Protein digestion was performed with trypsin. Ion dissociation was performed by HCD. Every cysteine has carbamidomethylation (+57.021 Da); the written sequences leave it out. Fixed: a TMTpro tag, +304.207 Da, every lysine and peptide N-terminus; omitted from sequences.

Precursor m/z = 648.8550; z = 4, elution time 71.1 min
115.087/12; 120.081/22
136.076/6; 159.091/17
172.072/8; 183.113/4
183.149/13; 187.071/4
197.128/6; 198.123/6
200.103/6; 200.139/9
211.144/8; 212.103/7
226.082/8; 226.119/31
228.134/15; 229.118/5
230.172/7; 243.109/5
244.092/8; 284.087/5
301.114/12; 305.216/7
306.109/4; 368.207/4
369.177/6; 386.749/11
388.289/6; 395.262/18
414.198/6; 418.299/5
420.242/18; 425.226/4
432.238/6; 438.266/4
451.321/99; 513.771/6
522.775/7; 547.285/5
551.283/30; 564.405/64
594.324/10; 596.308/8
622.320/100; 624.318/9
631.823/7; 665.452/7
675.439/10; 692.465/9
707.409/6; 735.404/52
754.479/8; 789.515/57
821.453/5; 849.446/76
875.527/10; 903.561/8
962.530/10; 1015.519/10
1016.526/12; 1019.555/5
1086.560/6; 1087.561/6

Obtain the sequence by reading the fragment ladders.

The neutral mass calculated from the precursor m/z 648.8550 and charge 4+ is 2591.391 Da.

With water plus a proton (19.018) as the starting point, the y ladder from the C-terminus reads:
y1 451.321: +432.303 = K(+304.21)
y2 564.405: +113.084 = L/I
y3 692.465: +128.060 = Q
y4 789.515: +97.050 = P
y5 903.561: +114.046 = N
Remainder from the last y ion to MH+: 1688.84 = residues not identified by this step

b series read N-terminus first; origin at a proton (1.007):
b1 420.242: +419.235 = D with the terminal +304.21
b2 551.283: +131.041 = M
b3 622.320: +71.037 = A
b4 735.404: +113.084 = L/I
b5 849.446: +114.042 = N
b6 962.530: +113.084 = L/I
b7 1019.555: +57.025 = G

Joining the ladders at b 1019.555 and y 903.561: 670.29 = residues not identified by this step

Sequence with mass gaps: DMALNLG{670.29}NPQLK. L = Leu or Ile.

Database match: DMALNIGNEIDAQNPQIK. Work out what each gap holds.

670.29 = NEIDAQ (calculated 670.292)
Total: 2591.387 Da calculated, 2591.391 Da from the precursor.

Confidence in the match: almost certain
Peak annotations: 172.072 int(GN), 187.071 int(DA), 198.123 int(PQ-CO), 200.103 int(AQ), 200.139 int(LN-CO), 212.103 int(NP), 226.082 int(NE-H2O), 226.119 int(PQ), 228.134 int(LN), 229.118 int(ID), 243.109 int(QN), 244.092 int(NE), 301.114 int(GNE), 305.216 cleaved tag, 386.749 y4-NH3++, 395.262 y4++, 414.198 int(IGNE), 420.242 b1+, 451.321 y1+, 551.283 b2+, 564.405 y2+, 594.324 a3+, 622.320 b3+, 675.439 y3-NH3+, 692.465 y3+, 707.409 a4+, 735.404 b4+, 789.515 y4+, 821.453 a5+, 849.446 b5+, 903.561 y5+, 962.530 b6+, 1019.555 b7+